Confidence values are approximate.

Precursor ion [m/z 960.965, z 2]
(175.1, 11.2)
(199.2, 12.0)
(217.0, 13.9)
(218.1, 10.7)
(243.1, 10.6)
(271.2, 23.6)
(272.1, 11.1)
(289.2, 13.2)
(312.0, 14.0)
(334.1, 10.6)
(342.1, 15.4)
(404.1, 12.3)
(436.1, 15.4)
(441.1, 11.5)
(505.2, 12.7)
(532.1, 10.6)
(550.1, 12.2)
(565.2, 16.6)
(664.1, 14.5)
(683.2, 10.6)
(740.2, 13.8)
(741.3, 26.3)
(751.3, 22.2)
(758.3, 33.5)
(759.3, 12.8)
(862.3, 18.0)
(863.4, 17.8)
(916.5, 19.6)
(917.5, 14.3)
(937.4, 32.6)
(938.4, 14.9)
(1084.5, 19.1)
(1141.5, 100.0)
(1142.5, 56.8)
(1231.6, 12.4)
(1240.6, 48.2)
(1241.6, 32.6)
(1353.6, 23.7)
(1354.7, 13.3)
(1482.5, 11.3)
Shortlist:
1) TSYSELVGFWSVEFGGR [near certain, 99%]
PTMs: none
Intensity explained: 58%
From protein: Protein NipSnap homolog 3B (NIPSNAP3B, Q9BS92)
Position in protein: 64-80
Protein's organism: Homo sapiens
Order not fixed by the main ion series: T1-E5, S11-V12
Fragment ions:
y1	175.1
y3-H2O	271.2
y3	289.2
b3-H2O	334.1
y4	436.1
b5-H2O	550.1
y5	565.2
y7	751.3
y8	937.4
y8 isotope	938.4
y9	1084.5
y10	1141.5
y10 isotope	1142.5
y11	1240.6
y11 isotope	1241.6
y12	1353.6
y12 isotope	1354.7

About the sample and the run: The sample is from Homo sapiens. The sample: material: post-mortem brain tissue. Digestion protease: trypsin. Mass spectrometer Orbitrap Fusion Lumos, fragmentation HCD. Fragment tolerance: 0.5 m/z.